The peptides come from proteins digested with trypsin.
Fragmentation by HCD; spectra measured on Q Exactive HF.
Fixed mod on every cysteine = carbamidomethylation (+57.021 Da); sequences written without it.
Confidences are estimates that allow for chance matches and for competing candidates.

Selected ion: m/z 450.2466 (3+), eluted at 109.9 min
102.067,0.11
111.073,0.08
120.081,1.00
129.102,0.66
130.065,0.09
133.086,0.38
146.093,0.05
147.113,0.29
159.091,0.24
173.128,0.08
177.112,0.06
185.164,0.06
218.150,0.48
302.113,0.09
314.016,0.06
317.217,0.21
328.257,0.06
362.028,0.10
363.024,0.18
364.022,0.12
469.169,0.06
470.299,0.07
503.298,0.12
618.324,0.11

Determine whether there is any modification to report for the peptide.
None.

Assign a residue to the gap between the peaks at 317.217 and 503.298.
Gap of 186.081 observed, consistent with residue mass 186.079 for tryptophan (W).

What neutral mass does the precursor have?
1347.718 Da [(m/z − 1.00728) × 3].

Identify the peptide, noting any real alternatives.
LKLDNFDWVAK
Estimated confidence: confident

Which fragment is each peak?
mz,ion
120.081,immonium F
129.102,y1-H2O
147.113,y1
159.091,immonium W
218.150,y2
302.113,int(DW)
317.217,y3
470.299,b4
503.298,y4
618.324,y5